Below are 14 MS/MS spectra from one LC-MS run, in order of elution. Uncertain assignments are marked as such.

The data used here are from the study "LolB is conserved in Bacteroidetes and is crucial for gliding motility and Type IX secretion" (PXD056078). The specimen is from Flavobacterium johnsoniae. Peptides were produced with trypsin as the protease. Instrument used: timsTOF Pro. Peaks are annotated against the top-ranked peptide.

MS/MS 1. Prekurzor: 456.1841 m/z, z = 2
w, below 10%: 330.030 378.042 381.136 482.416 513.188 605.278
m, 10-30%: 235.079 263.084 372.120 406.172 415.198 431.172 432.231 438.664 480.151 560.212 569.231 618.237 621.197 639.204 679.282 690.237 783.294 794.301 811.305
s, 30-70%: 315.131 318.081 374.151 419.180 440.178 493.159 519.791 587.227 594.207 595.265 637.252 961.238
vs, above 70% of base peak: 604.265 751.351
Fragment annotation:
m/z 415.198: y4-NH3
m/z 480.151: b4
m/z 594.207: b5
m/z 604.265: y6
m/z 690.237: b6-H2O
m/z 751.351: y7
Plausible peptides:
1. C(+57.02)FGDNNGK: tentative

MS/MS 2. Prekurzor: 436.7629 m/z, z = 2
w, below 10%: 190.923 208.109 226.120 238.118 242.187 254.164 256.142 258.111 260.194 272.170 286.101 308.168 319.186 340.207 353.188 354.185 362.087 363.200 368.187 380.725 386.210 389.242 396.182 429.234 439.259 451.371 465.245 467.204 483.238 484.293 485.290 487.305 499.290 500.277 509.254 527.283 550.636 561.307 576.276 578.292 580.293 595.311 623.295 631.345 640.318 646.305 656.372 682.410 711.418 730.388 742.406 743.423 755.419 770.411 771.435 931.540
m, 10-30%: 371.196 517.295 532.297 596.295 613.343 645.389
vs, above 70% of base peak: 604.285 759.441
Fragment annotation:
m/z 242.187: y2-H2O
m/z 260.194: y2
m/z 389.242: y3
m/z 484.293: b4
m/z 499.290: y4-H2O
m/z 500.277: y4-NH3
m/z 517.295: y4
m/z 595.311: b5-H2O
m/z 596.295: b5-NH3
m/z 645.389: y5
m/z 742.406: y6-NH3
m/z 759.441: y6
Plausible peptides:
1. INKQELK: fairly confident
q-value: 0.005 | Order not shown by the fragments: L6-K7

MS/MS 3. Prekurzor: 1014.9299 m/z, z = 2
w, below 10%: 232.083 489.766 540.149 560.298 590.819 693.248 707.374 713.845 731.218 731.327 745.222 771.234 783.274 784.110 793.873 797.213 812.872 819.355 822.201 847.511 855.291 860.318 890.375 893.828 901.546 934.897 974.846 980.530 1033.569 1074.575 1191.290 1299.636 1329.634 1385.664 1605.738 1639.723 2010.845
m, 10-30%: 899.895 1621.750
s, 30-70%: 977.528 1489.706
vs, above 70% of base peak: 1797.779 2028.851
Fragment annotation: none
Plausible peptides: none found

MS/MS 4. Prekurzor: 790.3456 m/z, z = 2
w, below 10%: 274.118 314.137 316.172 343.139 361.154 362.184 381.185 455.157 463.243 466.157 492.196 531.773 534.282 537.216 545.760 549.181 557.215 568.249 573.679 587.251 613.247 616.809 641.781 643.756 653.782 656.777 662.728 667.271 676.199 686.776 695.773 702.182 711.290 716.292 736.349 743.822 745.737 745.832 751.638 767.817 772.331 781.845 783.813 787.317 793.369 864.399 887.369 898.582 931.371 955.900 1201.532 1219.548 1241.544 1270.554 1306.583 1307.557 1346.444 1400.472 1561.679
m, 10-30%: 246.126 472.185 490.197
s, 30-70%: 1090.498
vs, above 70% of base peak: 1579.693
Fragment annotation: none
Plausible peptides: no reliable match

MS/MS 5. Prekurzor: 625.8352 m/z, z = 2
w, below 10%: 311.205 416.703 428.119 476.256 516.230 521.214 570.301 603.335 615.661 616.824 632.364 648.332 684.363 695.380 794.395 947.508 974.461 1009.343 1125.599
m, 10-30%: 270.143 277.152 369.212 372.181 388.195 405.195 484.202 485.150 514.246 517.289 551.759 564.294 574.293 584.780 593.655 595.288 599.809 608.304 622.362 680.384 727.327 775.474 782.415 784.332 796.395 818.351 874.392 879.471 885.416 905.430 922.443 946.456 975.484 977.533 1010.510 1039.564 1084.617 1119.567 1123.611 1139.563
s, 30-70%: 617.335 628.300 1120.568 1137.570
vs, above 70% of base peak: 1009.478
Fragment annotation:
m/z 311.205: b3-H2O
m/z 405.195: y3
m/z 516.230: y4-H2O
m/z 616.824: prec-H2O(2+)
m/z 794.395: y6
m/z 922.443: y7
m/z 1009.478: y8
m/z 1119.567: y9-H2O
m/z 1137.570: y9
Plausible peptides:
1. LKSQFLEEEK: fairly confident
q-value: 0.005 | From protein: tRNA-2-methylthio-N(6)-dimethylallyladenosine synthase (miaB, A5FIU2) | Taxon: Flavobacterium johnsoniae | Order not shown by the fragments: F5-E7, E8-K10

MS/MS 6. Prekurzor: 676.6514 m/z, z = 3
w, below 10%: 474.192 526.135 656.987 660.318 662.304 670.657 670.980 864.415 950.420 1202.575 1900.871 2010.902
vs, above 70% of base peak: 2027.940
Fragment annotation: none
Plausible peptides: not identified

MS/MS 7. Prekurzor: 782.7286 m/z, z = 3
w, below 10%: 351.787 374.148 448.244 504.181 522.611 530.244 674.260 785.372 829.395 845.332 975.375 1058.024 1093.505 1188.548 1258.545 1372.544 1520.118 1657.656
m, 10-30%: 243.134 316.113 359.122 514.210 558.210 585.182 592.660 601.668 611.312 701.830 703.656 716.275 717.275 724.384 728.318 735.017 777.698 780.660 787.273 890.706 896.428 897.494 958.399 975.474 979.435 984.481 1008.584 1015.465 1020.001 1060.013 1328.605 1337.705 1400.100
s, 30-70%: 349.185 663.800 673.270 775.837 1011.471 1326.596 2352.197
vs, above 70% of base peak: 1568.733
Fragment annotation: none
Plausible peptides: unknown

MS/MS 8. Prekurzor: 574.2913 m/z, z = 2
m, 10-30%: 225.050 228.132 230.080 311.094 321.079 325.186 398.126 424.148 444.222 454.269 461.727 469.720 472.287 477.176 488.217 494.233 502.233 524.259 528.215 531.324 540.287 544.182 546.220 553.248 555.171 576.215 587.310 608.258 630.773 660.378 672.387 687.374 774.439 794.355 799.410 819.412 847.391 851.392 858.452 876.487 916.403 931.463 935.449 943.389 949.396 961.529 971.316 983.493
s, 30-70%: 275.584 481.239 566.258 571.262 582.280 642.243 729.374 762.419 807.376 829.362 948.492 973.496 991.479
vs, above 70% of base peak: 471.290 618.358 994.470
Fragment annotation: none
Plausible peptides: not identified

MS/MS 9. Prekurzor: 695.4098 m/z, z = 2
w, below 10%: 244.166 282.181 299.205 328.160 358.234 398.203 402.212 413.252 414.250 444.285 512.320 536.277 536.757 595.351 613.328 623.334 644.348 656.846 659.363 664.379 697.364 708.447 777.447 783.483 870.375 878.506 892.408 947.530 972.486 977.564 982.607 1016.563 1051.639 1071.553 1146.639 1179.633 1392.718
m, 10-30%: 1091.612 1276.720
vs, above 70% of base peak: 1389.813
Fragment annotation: none
Plausible peptides: none found

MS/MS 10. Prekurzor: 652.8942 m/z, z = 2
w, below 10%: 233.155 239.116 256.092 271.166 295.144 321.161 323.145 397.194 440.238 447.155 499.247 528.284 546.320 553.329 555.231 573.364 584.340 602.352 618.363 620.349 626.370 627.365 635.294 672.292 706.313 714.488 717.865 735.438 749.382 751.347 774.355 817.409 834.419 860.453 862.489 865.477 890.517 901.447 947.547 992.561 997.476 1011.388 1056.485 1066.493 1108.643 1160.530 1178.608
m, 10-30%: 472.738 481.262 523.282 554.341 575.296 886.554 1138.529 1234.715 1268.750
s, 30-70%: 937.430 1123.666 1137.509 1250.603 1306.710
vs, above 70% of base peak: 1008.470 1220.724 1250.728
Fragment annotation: none
Plausible peptides: no reliable match

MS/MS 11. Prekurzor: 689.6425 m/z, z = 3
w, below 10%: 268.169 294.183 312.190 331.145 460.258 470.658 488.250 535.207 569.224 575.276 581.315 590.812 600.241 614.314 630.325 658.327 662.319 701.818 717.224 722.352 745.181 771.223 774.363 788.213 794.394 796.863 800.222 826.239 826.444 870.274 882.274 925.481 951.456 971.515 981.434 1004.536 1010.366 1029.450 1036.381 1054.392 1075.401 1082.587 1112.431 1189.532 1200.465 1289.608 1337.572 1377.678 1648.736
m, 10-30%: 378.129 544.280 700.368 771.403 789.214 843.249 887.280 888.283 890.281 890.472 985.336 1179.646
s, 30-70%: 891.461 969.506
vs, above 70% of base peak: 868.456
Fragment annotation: none
Plausible peptides: no peptide assigned

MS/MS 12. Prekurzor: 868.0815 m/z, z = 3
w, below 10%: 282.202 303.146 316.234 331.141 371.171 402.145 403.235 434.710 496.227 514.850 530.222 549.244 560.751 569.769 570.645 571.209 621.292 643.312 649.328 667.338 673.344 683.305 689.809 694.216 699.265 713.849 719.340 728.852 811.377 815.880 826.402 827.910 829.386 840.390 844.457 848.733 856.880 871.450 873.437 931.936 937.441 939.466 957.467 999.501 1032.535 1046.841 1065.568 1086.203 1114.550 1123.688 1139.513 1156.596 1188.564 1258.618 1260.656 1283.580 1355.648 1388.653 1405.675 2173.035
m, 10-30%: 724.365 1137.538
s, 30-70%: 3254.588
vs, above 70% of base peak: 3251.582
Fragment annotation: none
Plausible peptides: no confident match

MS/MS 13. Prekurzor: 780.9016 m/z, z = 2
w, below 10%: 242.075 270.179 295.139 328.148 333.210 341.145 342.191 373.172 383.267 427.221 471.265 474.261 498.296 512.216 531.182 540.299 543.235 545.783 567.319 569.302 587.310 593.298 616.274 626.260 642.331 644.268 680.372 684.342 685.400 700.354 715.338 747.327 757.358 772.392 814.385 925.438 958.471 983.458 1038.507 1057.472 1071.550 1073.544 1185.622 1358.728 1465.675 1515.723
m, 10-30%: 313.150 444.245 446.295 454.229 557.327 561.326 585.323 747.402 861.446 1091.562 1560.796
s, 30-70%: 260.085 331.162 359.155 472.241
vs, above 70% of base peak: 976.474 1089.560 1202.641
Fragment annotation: none
Plausible peptides: unassigned
Some peaks fit a peptide that may have been co-isolated: SNGVILDNWDLSVK, charge 2, m/z 780.41; its peaks: y4 446.295, y5 561.326, y6 747.402, y7 861.446, y8 976.474, y9 1089.560, y10 1202.641, y12 1358.728

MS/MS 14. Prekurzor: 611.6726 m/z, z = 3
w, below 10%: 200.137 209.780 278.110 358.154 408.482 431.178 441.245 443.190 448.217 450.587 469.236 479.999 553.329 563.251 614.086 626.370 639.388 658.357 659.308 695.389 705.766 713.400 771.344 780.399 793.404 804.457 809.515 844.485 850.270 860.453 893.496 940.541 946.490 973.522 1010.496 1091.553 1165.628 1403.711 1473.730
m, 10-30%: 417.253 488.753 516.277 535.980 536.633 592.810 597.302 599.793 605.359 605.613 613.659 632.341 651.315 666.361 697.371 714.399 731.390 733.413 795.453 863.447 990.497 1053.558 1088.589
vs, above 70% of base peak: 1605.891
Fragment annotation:
m/z 592.810: y10-NH3(2+)
m/z 632.341: b6
m/z 658.357: y11(2+)
m/z 713.400: y6-H2O
m/z 731.390: y6
m/z 844.485: y7
m/z 860.453: b8
m/z 973.522: y8
Plausible peptides:
1. LALGYNLDELQNQITK: tentative